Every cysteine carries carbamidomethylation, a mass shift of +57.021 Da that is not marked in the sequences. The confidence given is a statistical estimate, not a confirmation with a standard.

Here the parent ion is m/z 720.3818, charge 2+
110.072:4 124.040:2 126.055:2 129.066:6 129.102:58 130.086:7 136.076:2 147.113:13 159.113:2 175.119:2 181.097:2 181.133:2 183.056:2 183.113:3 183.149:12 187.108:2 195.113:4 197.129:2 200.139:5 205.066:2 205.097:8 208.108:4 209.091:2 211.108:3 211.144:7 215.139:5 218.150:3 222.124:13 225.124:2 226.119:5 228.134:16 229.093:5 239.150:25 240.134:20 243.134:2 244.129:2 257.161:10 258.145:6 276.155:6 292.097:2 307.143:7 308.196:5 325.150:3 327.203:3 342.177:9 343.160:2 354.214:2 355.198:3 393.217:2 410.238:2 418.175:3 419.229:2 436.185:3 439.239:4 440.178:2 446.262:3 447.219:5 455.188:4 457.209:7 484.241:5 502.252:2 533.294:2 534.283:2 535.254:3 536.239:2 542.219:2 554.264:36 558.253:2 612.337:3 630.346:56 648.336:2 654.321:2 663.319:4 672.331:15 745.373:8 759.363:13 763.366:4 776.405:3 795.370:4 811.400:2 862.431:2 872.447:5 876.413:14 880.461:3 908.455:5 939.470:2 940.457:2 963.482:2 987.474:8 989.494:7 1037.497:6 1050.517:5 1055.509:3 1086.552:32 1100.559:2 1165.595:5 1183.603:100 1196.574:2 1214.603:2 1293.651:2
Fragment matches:
m/z 129.102: y1-H2O
m/z 130.086: y1-NH3
m/z 147.113: y1
m/z 183.149: internal PI-CO
m/z 195.113: internal PP
m/z 211.144: internal PI
m/z 215.139: internal LE-CO
m/z 225.124: internal LE-H2O
m/z 226.119: internal QP
m/z 239.150: b2-H2O
m/z 240.134: b2-NH3
m/z 243.134: internal LE
m/z 257.161: b2
m/z 258.145: y2-H2O
m/z 276.155: y2
m/z 308.196: internal PPI
m/z 354.214: b3
m/z 355.198: internal PSGL
m/z 439.239: internal PPIM
m/z 446.262: y4
m/z 457.209: internal PIMD
m/z 484.241: internal PSGLE
m/z 533.294: y5
m/z 554.264: internal PPIMD
m/z 612.337: y6-H2O
m/z 630.346: y6
m/z 745.373: y7
m/z 876.413: y8
m/z 989.494: y9
m/z 1086.552: y10
m/z 1165.595: y11-H2O
m/z 1183.603: y11
m/z 1293.651: b12
Candidate: KQPPIMDPSGLEK (very strong)
Mods: none; Calculated monoisotopic mass: 1438.7490 Da; Precursor mass error: +0.0 ppm

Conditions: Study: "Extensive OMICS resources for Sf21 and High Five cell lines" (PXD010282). Species listed for the study: Spodoptera frugiperda and Trichoplusia ni. Sample conditions: strain: Sf21; material: cells; extract: tryptic peptides, high pH reversed-phase prefractionated; method: MaxQuant Andromeda peak list, HCD FTMS. The proteins had been digested by trypsin. Note that fragments of known charge are reported as if singly charged.